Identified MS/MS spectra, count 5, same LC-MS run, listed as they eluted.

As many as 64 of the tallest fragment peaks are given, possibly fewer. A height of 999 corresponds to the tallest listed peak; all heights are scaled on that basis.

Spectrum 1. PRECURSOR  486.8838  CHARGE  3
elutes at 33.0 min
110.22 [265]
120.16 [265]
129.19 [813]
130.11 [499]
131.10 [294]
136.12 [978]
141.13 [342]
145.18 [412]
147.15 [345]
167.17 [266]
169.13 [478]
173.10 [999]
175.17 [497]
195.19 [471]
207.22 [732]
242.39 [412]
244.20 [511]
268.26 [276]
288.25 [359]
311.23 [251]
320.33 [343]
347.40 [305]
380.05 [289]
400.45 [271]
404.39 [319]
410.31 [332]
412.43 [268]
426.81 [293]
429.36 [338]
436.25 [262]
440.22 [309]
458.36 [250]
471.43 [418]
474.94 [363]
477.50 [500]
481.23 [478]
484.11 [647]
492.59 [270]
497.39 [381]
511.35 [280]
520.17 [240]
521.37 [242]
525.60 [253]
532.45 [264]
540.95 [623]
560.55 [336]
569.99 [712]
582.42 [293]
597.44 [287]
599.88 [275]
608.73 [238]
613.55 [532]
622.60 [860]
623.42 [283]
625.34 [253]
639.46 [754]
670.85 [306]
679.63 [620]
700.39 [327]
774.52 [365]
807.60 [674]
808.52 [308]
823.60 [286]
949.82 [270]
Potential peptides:
  GHQFSCVCLHGDR 90%
Protein's organism: Homo sapiens
Measured neutral mass: 1457.630 Da
Marked peaks:
- immonium H, 110.22
- immonium F, 120.16
- a2+, 167.17
- y1+, 175.17
- b2+, 195.19
- y3+, 347.40
- y7++, 400.45
- prec-H2O+++, 481.23
- y4+, 484.11
- y5+, 597.44
- y6+, 700.39

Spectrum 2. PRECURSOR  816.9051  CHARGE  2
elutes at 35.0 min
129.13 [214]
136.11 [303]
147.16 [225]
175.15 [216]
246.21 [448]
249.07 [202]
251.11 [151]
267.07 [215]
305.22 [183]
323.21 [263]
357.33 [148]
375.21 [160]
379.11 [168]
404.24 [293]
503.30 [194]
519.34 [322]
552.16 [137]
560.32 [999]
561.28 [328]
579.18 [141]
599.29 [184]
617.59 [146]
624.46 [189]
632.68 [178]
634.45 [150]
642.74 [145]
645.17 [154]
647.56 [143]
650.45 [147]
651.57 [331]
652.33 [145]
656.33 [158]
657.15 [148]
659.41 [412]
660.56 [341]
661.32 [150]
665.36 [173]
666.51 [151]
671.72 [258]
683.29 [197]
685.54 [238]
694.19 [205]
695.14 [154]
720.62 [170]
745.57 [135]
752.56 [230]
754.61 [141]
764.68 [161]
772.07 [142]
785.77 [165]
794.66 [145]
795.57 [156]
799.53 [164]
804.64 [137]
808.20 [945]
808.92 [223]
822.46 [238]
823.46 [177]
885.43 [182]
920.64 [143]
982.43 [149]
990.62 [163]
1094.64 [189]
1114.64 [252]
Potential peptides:
  RGPQLVCTGSDDGTVK 90%
Protein's organism: Homo sapiens
Measured neutral mass: 1631.796 Da
Marked peaks:
- a1+ or y1-H2O+, 129.13
- y1+, 147.16
- y2+, 246.21
- y4+, 404.24
- y5+, 519.34
- b6-NH3+ or y6+, 634.45
- b6+, 651.57
- prec-H2O++, 808.20
- y10+, 982.43
- b11+, 1114.64

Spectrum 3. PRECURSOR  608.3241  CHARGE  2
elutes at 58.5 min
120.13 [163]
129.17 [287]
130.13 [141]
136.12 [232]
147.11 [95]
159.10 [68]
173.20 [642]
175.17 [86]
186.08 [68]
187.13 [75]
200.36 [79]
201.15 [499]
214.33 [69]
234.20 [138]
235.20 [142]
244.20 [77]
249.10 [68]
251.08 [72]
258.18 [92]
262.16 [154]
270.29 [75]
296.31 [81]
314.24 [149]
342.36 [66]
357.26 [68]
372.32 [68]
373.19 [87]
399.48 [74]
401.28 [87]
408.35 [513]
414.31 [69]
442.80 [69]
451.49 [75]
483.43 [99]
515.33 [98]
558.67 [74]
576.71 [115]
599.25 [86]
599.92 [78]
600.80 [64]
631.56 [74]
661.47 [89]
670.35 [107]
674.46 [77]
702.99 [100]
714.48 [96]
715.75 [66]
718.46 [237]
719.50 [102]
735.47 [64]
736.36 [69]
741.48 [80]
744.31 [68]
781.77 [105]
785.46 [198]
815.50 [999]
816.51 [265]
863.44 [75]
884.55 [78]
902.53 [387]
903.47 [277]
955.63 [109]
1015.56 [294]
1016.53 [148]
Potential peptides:
  SILSPGGSCGPIK 90%
Protein's organism: Homo sapiens
Measured neutral mass: 1214.634 Da
Marked peaks:
- y1-H2O+, 129.17
- y1+, 147.11
- a2+, 173.20
- b2+, 201.15
- b3-H2O+, 296.31
- b3+, 314.24
- y3+, 357.26
- b4+, 401.28
- y9++, 408.35
- y4+, 414.31
- y10-H2O++, 442.80
- prec-H2O++, 599.25
- y7+, 661.47
- y8+, 718.46
- y8+ isotope, 719.50
- y9+, 815.50
- y9+ isotope, 816.51
- y10-H2O+, 884.55
- y10+, 902.53
- y10+ isotope, 903.47
- y11+, 1015.56
- y11+ isotope, 1016.53

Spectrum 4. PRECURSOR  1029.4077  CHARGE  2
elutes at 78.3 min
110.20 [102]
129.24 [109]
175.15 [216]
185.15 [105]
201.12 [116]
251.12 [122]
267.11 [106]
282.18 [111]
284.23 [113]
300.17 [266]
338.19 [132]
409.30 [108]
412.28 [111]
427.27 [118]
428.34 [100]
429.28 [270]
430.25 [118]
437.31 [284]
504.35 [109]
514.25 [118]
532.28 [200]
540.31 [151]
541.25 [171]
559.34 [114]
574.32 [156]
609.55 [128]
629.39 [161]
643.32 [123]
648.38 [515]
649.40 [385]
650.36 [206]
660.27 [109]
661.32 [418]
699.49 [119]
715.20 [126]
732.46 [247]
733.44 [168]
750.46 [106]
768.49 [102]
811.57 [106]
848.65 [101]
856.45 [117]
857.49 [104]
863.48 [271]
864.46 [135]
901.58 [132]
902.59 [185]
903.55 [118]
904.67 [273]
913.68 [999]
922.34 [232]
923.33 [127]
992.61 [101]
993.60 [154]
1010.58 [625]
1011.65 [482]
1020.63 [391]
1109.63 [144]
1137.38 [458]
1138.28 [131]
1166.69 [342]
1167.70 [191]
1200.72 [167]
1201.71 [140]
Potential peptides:
  ECPSDECGAGVFMASHFDR 90%
Protein's organism: Homo sapiens
Measured neutral mass: 2056.801 Da
Marked peaks:
- immonium H, 110.20
- y1+, 175.15
- y3+, 437.31
- a5+, 504.35
- b5-H2O+, 514.25
- b5+, 532.28
- y4+, 574.32
- b6-H2O+, 643.32
- b6+ or y5+, 661.32
- y13++, 699.49
- y6+, 732.46
- b16++, 811.57
- y7+, 863.48
- y7+ isotope, 864.46
- y17++, 913.68
- y8+, 1010.58
- y8+ isotope, 1011.65
- prec-H2O++, 1020.63
- y9+, 1109.63
- y10+, 1166.69
- y10+ isotope, 1167.70

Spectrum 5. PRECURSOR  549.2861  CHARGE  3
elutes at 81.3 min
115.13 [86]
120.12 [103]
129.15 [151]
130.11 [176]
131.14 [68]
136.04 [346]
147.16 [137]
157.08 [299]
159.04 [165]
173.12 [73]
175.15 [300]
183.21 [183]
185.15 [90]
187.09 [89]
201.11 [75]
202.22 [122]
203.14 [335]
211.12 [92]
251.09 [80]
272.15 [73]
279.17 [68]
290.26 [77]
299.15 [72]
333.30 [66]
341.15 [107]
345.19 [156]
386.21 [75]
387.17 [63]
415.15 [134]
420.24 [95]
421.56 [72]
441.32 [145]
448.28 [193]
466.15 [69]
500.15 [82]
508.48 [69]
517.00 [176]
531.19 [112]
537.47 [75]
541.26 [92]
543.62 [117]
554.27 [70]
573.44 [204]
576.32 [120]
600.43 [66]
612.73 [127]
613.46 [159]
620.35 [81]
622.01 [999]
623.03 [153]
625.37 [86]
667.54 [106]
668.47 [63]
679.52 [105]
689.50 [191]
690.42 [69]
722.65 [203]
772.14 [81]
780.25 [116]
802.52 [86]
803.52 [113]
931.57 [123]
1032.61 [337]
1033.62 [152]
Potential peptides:
  SDSNPLTEILKCPTK 90%
Protein's organism: Homo sapiens
Measured neutral mass: 1644.836 Da
Marked peaks:
- y1-H2O+, 129.15
- y1-NH3+, 130.11
- y1+, 147.16
- y3++, 173.12
- a2+, 175.15
- b2-H2O+, 185.15
- b2+, 203.14
- b5++, 251.09
- b3-H2O+, 272.15
- b3+, 290.26
- b4-H2O+, 386.21
- y11+++, 415.15
- y4+, 448.28
- y9++, 517.00
- prec-H2O+++, 543.62
- y10++, 573.44
- y5+, 576.32
- y11++, 622.01
- y6+, 689.50
- y6+ isotope, 690.42
- y13++, 722.65
- y14++, 780.25
- y7+, 802.52
- y8+, 931.57
- y9+, 1032.61
- y9+ isotope, 1033.62

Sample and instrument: This sample is of Homo sapiens origin. Experimental condition: strain: HEK-293T/17; material: cells, whole-cell extract; extract: streptavidin affinity purification, on-bead tryptic digest. The digestion used trypsin. Spectra were recorded on Orbitrap Fusion using HCD fragmentation. Expect fragment mass errors of up to 0.5 m/z.